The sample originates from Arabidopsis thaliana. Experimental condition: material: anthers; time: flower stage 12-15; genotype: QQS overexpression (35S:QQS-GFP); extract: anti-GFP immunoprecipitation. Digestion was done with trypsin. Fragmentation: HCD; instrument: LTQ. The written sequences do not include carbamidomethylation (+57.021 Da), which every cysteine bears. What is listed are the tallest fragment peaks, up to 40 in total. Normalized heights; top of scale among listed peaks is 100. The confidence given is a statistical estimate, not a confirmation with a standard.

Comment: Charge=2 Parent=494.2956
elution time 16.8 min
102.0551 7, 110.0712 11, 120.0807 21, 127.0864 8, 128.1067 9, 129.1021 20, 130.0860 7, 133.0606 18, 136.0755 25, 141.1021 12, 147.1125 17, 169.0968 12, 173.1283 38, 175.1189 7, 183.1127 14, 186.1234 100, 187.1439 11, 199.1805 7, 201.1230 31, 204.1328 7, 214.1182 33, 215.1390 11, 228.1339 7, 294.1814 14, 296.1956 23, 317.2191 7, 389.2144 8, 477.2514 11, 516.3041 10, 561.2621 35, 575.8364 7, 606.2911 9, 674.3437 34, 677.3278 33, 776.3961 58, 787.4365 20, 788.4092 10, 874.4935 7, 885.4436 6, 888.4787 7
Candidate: ISNALVATAK
Conf.: probable, 90%
Modifications: none
Formula: C43H78N12O14
Monoisotopic mass: 986.5760 Da
Error: +0.6 ppm
Intensity explained: 18%
Order not shown by the fragments: N3-A9
Marked peaks: 147.1125 (y1); 874.4935 (y9); 201.1230 (b2); 129.1021 (y1-H2O); 130.0860 (y1-NH3); 183.1127 (b2-H2O); 173.1283 (a2)